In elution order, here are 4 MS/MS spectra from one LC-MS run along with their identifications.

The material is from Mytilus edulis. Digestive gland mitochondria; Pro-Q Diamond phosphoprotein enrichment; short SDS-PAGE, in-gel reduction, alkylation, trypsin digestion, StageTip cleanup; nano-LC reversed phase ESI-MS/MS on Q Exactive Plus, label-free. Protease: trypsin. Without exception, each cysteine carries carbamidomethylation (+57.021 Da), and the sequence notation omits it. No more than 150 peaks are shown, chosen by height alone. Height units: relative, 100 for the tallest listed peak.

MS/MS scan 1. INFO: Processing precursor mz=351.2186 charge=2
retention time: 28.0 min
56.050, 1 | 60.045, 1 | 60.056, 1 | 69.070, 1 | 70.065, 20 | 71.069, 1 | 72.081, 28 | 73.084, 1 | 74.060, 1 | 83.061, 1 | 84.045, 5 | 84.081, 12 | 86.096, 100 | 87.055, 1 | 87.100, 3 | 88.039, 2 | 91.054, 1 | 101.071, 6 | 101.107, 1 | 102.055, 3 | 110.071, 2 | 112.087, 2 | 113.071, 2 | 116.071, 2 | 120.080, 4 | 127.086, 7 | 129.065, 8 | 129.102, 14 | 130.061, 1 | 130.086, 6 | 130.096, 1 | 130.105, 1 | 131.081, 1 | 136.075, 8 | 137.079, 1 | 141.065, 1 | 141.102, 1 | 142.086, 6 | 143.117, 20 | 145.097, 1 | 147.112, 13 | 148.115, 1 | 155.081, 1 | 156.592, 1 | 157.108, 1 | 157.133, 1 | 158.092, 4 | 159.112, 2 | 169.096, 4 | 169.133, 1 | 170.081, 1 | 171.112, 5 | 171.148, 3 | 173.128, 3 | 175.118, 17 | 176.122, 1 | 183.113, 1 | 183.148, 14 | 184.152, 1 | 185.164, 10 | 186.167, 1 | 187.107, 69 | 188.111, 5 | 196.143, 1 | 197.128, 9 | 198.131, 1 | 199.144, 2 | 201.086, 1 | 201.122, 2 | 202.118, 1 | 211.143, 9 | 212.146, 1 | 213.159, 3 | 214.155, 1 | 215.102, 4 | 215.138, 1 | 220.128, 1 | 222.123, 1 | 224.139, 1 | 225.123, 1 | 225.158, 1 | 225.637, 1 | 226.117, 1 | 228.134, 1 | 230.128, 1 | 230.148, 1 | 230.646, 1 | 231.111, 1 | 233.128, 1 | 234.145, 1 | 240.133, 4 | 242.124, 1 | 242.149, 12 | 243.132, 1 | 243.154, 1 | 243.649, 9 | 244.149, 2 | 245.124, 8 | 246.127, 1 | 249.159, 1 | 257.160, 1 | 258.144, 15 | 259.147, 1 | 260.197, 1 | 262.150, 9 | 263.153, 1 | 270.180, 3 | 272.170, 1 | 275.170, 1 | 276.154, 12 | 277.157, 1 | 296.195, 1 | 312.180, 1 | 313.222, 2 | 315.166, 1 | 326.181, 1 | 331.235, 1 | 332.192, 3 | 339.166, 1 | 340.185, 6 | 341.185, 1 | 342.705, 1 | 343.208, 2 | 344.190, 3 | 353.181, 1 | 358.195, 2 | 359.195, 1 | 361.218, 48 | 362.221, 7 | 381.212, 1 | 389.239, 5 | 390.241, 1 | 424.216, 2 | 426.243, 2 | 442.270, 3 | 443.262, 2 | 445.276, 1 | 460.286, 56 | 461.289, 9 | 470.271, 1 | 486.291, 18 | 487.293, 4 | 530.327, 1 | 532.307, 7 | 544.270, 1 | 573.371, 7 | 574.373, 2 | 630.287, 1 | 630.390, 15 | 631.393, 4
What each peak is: L/I immonium at 86.096 | int VS at 187.107 | y4+ at 460.286 | y3+ at 361.218 | V immonium at 72.081 | int GL-CO at 143.117 | y1+ at 175.118 | y6+ at 630.390 | b3+ at 242.149 | int LV-CO at 185.164 | y2+ at 262.150 | y4+ isotope at 461.289 | b2+ at 129.065 | y2-NH3+ at 245.124 | y5+ at 573.371 | y3+ isotope at 362.221 | a2+ at 101.071 | int GL at 171.112 | int VS isotope at 188.111 | int VS-H2O at 169.096 | y1-NH3+ at 158.092 | y6+ isotope at 631.393 | L/I immonium isotope at 87.100 | int LV at 213.159 | y3-NH3+ at 344.190 | int VV-CO at 171.148 | int GLV at 270.180 | y3-H2O+ at 343.208 | int VS-CO at 159.112 | R-NH3 immonium at 112.087 | int VV at 199.144 | y5+ isotope at 574.373 | y4-NH3+ at 443.262 | a3+ at 214.155 | y4++ at 230.646 | V immonium isotope at 73.084 | b3+ isotope at 243.154 | precursor-NH3++ at 342.705 | S immonium at 60.045 | y1-H2O+ at 157.108 | b3-H2O+ at 224.139 | y1+ isotope at 176.122 | y2-NH3+ isotope at 246.127 | int LV-CO isotope at 186.167 | y2+ isotope at 263.153
Peptide call: AGLVVSR (prob. 0.99)
Modifications: none
Mass error: -0.7 ppm
Bonds covered: 6 of 6
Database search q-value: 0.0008
Residues whose order the peaks leave open: none

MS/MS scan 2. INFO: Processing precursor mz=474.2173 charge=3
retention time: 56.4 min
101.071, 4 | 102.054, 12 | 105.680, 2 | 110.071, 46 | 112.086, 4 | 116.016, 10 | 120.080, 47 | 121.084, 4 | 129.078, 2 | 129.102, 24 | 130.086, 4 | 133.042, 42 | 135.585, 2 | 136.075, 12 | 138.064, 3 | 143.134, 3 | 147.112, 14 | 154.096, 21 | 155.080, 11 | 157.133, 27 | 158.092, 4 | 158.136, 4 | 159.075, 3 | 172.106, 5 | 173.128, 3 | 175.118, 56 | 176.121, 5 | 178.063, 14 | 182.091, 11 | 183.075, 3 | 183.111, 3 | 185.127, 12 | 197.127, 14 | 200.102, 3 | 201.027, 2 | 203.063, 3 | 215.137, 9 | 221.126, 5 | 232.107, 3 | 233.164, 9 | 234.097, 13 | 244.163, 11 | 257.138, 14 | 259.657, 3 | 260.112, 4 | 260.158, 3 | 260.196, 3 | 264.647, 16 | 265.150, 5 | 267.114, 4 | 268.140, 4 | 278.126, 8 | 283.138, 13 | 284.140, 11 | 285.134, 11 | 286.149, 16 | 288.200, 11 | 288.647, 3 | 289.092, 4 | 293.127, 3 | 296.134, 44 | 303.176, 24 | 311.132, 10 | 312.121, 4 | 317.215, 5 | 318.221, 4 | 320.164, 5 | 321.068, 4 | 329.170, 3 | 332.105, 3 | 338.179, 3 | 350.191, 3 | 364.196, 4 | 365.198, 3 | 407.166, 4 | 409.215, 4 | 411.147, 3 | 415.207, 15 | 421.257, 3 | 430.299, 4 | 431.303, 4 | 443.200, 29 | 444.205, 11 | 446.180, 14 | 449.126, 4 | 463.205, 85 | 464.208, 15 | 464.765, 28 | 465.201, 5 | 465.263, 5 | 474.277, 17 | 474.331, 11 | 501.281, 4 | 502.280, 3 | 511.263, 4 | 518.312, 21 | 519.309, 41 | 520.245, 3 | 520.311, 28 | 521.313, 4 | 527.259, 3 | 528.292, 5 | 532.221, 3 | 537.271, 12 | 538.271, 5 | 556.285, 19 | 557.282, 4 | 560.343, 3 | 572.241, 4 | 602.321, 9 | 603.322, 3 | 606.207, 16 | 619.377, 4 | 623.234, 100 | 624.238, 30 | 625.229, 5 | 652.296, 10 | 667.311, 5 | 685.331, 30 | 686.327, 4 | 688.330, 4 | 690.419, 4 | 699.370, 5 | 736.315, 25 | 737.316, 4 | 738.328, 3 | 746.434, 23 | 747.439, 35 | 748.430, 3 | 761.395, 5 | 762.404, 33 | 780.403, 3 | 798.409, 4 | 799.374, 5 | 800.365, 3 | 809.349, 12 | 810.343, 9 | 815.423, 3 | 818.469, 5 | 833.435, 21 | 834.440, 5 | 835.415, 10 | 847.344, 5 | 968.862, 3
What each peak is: y4+ at 623.234 | y3+ at 463.205 | y1+ at 175.118 | F immonium at 120.080 | H immonium at 110.071 | b3+ at 296.134 | C(cam) immonium at 133.042 | y4+ isotope at 624.238 | b6+ at 685.331 | b4+ at 443.200 | y5+ at 736.315 | y2+ at 303.176 | b5+ at 556.285 | y2-NH3+ at 286.149 | y4-NH3+ at 606.207 | a4+ at 415.207 | y3+ isotope at 464.208 | y3-NH3+ at 446.180 | int HF-CO at 257.138 | E immonium at 102.054 | b4+ isotope at 444.205 | int HF at 285.134 | b3-H2O+ at 278.126 | y1+ isotope at 176.121 | b6-H2O+ at 667.311 | y6-H2O+ at 847.344 | a5+ at 528.292 | y1-NH3+ at 158.092 | Q immonium at 101.071 | y4++ at 312.121 | b7+ at 798.409 | int CQ at 289.092 | int CC at 321.068 | y5+ isotope at 737.316 | F immonium isotope at 121.084 | R-NH3 immonium at 112.086 | int CCQ at 449.126 | a3+ at 268.140 | y3++ at 232.107 | b7-H2O+ at 780.403 | int HFIE at 527.259 | b2+ at 159.075
Peptide call: GTHFIELCCQR (prob. 0.99)
Modifications: only the fixed ones
Mass error: -6.1 ppm
Bonds covered: 9 of 10
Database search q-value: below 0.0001
Residues whose order the peaks leave open: G1-T2

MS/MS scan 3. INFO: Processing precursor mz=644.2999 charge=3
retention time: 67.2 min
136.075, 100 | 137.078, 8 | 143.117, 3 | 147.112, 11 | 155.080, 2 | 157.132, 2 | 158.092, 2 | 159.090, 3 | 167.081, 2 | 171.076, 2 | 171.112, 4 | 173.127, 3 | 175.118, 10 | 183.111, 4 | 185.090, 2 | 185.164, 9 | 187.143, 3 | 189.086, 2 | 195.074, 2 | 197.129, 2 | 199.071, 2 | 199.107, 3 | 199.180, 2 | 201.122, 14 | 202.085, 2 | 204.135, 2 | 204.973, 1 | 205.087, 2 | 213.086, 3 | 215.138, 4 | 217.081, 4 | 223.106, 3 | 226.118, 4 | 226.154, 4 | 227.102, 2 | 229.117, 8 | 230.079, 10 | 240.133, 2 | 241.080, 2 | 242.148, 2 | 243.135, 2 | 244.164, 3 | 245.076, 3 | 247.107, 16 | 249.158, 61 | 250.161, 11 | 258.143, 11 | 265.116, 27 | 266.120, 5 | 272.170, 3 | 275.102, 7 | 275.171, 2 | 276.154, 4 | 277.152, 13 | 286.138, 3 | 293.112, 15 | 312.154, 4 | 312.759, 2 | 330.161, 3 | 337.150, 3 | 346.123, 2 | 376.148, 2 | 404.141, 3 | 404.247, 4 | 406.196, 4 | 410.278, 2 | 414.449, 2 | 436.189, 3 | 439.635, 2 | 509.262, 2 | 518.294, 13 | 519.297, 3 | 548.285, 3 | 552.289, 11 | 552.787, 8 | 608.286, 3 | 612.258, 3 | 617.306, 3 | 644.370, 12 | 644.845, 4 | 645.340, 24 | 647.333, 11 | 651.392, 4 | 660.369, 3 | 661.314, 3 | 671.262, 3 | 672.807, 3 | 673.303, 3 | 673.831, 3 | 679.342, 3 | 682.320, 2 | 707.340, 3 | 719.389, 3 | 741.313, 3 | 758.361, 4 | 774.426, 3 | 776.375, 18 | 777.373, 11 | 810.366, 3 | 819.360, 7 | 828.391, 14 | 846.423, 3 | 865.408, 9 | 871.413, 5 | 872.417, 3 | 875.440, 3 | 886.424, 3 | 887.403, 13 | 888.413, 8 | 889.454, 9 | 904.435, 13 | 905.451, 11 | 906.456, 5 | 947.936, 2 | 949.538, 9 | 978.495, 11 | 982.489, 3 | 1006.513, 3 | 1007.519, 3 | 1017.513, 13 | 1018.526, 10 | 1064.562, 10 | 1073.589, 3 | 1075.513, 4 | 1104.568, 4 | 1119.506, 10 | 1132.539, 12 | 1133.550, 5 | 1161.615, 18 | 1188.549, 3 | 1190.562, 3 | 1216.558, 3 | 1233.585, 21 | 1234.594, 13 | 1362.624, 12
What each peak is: Y immonium at 136.075 | a2+ at 249.158 | int EY-CO at 265.116 | y10+ at 1233.585 | y6+ at 776.375 | int EY at 293.112 | int DL-CO at 201.122 | y4+ at 518.294 | b2+ at 277.152 | y8+ at 1017.513 | y10+ isotope at 1234.594 | y7-NH3+ at 887.403 | y7+ at 904.435 | y11+ at 1362.624 | y9+ at 1132.539 | y5+ at 647.333 | y6+ isotope at 777.373 | a2+ isotope at 250.161 | y2-H2O+ at 258.143 | y1+ at 147.112 | y7-NH3+ isotope at 888.413 | Y immonium isotope at 137.078 | int DL at 229.117 | b13-H2O++ at 819.360 | int EY-H2O at 275.102 | int EY-CO isotope at 266.120 | y9+ isotope at 1133.550 | int TD at 217.081 | y3+ at 404.247 | int LE-CO at 215.138 | int TDL-H2O at 312.154 | y2+ at 276.154 | y6-H2O+ at 758.361 | b3+ at 406.196 | y7-H2O+ at 886.424 | int TDL at 330.161 | y4+ isotope at 519.297 | y10++ at 617.306 | y11-NH3++ at 673.303 | y10-NH3+ at 1216.558 | y10-H2O++ at 608.286 | y11-H2O++ at 672.807 | int LQ at 242.148 | int ETD at 346.123 | int TD-CO at 189.086 | y8++ at 509.262 | int TD-H2O at 199.071 | int LE at 243.135
Peptide call: YLEYETDLQEENKEK (prob. 0.99)
Modifications: none
Mass error: -3.4 ppm
Bonds covered: 13 of 14
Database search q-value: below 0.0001
Residues whose order the peaks leave open: Y1-L2

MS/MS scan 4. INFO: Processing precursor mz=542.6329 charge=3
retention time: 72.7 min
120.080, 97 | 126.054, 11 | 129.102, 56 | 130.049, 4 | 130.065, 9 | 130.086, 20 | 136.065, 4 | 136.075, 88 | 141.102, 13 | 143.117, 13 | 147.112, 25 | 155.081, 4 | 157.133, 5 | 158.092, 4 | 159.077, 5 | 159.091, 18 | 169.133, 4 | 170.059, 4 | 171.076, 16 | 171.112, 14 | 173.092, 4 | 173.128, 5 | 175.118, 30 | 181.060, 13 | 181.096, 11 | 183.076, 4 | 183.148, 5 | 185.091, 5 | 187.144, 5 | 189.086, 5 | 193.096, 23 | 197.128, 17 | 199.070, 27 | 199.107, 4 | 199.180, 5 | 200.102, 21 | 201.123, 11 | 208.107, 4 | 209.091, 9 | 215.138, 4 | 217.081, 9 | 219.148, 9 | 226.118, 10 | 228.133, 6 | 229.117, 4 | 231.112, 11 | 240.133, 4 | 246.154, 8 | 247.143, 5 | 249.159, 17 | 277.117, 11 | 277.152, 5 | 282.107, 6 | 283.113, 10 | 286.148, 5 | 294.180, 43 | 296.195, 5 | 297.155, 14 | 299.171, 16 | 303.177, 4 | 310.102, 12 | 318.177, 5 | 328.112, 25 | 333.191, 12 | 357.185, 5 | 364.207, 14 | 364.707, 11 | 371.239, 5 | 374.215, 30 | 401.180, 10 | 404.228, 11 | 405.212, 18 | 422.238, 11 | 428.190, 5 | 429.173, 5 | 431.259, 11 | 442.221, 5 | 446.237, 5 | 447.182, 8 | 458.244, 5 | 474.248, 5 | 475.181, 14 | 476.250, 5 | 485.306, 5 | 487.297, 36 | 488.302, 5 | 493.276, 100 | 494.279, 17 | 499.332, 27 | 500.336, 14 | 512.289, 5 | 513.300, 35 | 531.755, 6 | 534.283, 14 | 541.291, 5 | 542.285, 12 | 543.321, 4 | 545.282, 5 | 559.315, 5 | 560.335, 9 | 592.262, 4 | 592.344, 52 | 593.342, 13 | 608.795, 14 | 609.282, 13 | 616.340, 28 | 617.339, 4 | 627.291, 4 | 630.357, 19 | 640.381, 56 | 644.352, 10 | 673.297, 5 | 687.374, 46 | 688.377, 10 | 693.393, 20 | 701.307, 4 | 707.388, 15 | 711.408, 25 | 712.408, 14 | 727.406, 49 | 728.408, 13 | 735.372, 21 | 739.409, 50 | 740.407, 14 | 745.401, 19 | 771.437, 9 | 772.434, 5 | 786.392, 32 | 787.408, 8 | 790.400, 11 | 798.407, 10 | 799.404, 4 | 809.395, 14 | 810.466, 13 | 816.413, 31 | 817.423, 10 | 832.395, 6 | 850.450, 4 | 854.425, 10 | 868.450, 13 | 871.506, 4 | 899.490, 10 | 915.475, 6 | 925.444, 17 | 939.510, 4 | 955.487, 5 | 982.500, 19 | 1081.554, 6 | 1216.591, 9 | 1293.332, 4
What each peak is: b6-H2O+ at 592.344 | y6+ at 687.374 | y4+ at 487.297 | b5+ at 513.300 | y7+ at 816.413 | y1+ at 175.118 | y3+ at 374.215 | y5+ at 616.340 | b7+ at 711.408 | b7-H2O+ at 693.393 | b7+ isotope at 712.408 | b8+ at 810.466 | b6-H2O+ isotope at 593.342 | y7+ isotope at 817.423 | y7-H2O+ at 798.407 | y6+ isotope at 688.377 | y8+ at 915.475 | y4+ isotope at 488.302 | y3-NH3+ at 357.185 | y13+++ at 476.250 | y2-NH3+ at 286.148 | a5+ at 485.306 | y8++ at 458.244 | b9+ at 939.510 | y7-H2O+ isotope at 799.404 | y5+ isotope at 617.339 | y1-NH3+ at 158.092 | y2+ at 303.177
Peptide call: KAEALPTVEAELAQR (prob. 0.99)
Modifications: none
Mass error: -1.0 ppm
Bonds covered: 10 of 14
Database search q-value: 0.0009
Residues whose order the peaks leave open: K1-A2, E3-L5, P6-T7